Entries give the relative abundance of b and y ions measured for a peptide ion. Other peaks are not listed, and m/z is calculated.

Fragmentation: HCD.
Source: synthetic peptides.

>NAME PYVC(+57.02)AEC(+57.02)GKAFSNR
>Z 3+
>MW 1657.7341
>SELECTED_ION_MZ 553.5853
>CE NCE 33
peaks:
1299.557 -- 89 <y11>
1283.555 -- 6 <b11>
1139.526 -- 175 <y10>
1068.489 -- 175 <y9>
939.447 -- 244 <y8>
937.354 -- 5 <b8>
880.333 -- 6 <b7>
781.348 -- 484 <y13++>
779.416 -- 245 <y7>
722.394 -- 84 <y6>
720.302 -- 35 <b6>
699.816 -- 824 <y12++>
650.282 -- 999 <y11++>
642.281 -- 60 <b11++>
594.299 -- 527 <y5>
591.260 -- 40 <b5>
570.267 -- 238 <y10++>
568.747 -- 14 <b10++>
534.748 -- 65 <y9++>
523.262 -- 265 <y4>
520.222 -- 40 <b4>
470.227 -- 149 <y8++>
390.212 -- 14 <y7++>
376.194 -- 147 <y3>
361.701 -- 24 <y6++>
360.192 -- 95 <b3>
289.162 -- 32 <y2>
261.123 -- 557 <b2>
175.119 -- 66 <y1>
END

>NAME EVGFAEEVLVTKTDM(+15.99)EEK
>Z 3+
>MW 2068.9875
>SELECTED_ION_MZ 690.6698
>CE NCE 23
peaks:
1209.603 -- 5 <y10>
1096.519 -- 12 <y9>
997.451 -- 22 <y8>
970.980 -- 11 <y17++>
921.445 -- 625 <y16++>
896.403 -- 5 <y7>
892.935 -- 68 <y15++>
819.401 -- 999 <y14++>
783.882 -- 422 <y13++>
768.308 -- 16 <y6>
719.361 -- 151 <y12++>
667.260 -- 4 <y5>
654.839 -- 55 <y11++>
633.288 -- 4 <b6>
605.305 -- 43 <y10++>
552.233 -- 6 <y4>
548.763 -- 19 <y9++>
499.229 -- 27 <y8++>
448.705 -- 5 <y7++>
433.208 -- 13 <b4>
286.140 -- 18 <b3>
229.118 -- 95 <b2>
147.113 -- 7 <y1>
END

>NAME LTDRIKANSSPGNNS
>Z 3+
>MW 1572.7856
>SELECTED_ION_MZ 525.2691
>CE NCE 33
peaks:
1086.590 -- 191 <b10>
999.558 -- 36 <b9>
912.526 -- 55 <b8>
798.483 -- 66 <b7>
734.879 -- 191 <b14++>
677.857 -- 999 <b13++>
620.836 -- 638 <b12++>
599.351 -- 267 <b5>
592.325 -- 67 <b11++>
543.799 -- 730 <b10++>
500.283 -- 167 <b9++>
488.228 -- 32 <y10++>
486.267 -- 185 <b4>
456.767 -- 107 <b8++>
399.745 -- 117 <b7++>
364.227 -- 26 <b6++>
334.136 -- 19 <y3>
330.166 -- 16 <b3>
220.093 -- 242 <y2>
215.139 -- 194 <b2>
106.050 -- 348 <y1>
END

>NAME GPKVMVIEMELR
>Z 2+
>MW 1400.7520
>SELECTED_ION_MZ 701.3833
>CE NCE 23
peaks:
1119.590 -- 609 <y9>
1114.563 -- 186 <b10>
1020.522 -- 983 <y8>
889.481 -- 456 <y7>
790.413 -- 580 <y6>
725.438 -- 185 <b7>
677.329 -- 161 <y5>
672.873 -- 367 <y11++>
624.346 -- 398 <y10++>
612.354 -- 330 <b6>
548.286 -- 102 <y4>
513.285 -- 476 <b5>
382.245 -- 999 <b4>
288.203 -- 508 <y2>
283.176 -- 487 <b3>
175.119 -- 81 <y1>
155.081 -- 118 <b2>
END

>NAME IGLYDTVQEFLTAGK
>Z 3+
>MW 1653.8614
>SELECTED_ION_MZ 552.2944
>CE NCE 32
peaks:
1019.504 -- 95 <b9>
992.541 -- 41 <y9>
893.473 -- 314 <y8>
890.462 -- 109 <b8>
765.414 -- 445 <y7>
762.403 -- 309 <b7>
663.335 -- 629 <b6>
636.372 -- 477 <y6>
562.287 -- 430 <b5>
489.303 -- 254 <y5>
447.260 -- 230 <b4>
376.219 -- 402 <y4>
284.197 -- 342 <b3>
275.171 -- 238 <y3>
204.134 -- 999 <y2>
171.113 -- 441 <b2>
147.113 -- 222 <y1>
END